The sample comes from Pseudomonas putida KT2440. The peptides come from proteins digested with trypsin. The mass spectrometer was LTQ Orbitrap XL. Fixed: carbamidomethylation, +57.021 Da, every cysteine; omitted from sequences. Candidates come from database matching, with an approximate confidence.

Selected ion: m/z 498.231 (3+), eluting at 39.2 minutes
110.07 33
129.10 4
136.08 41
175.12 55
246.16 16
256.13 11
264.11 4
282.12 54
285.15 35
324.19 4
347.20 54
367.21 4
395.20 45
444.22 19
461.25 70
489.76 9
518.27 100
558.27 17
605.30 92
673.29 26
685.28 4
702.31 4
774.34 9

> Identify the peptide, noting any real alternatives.
#1 GSHLYDTNSGNTAR (0.99)

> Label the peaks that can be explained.
518.27 [y_5]; 605.30 [y_6]; 461.25 [y_4]; 175.12 [y_1]; 347.20 [y_3]; 282.12 [b_3]; 395.20 [b_4]; 136.08 [imm. Y]; 110.07 [imm. H]; 673.29 [b_6]; 444.22 [y_4-NH3]; 558.27 [b_5]; 246.16 [y_2]; 774.34 [b_7]; 264.11 [b_3-H2O]; 367.21 [a_4]